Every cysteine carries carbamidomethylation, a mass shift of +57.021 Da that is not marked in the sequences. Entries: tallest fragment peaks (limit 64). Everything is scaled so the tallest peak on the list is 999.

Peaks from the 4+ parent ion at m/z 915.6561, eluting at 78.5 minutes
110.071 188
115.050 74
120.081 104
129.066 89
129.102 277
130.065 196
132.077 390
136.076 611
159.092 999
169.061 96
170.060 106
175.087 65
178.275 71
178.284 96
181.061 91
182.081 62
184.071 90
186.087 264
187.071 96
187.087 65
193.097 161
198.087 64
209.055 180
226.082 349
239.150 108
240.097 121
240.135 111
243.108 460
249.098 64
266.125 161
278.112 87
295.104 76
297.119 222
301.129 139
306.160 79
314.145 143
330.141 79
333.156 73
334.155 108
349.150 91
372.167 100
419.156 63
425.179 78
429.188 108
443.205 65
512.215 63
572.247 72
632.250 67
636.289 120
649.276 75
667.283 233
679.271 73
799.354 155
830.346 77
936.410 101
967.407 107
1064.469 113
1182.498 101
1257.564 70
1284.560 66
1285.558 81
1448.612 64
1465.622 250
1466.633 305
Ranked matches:
1. NQSQGYNQWQQGQFWGQKPWSQHYHQGYY isolated at M+1 (0.35)
2. NQSQGYN(deam)QWQQGQFWGQKPWSQHYHQGYY (0.20)
3. NQSQ(deam)GYNQWQQGQFWGQKPWSQHYHQGYY (0.15)
4. something else (0.30)
Observed mass: 3658.595 Da (M+1 peak)
Matched peaks for the first candidate:
Imm-W 159.092
Imm-Y 136.076
b2 243.108
b2-NH3 226.082
y11 13C 1466.633
y11 1465.622
y5 667.283
Imm-H 110.071
internal PWSQHY 799.354
internal QQG 314.145
internal PWSQH 636.289
internal NQW 429.188
y7 967.407
Imm-F 120.081
y9 1182.498
internal WGQ 372.167
internal QGY 349.150
b3 330.141
y6 830.346
internal GQF 333.156
internal QWQ 443.205
y11-NH3 1448.612
y4-H2O 512.215
y1 182.081

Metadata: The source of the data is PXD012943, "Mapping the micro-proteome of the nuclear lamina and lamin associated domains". The sample was sourced from Mus musculus. Digestion protease: trypsin. Fragment spectra were generated by HCD and measured on LTQ Orbitrap.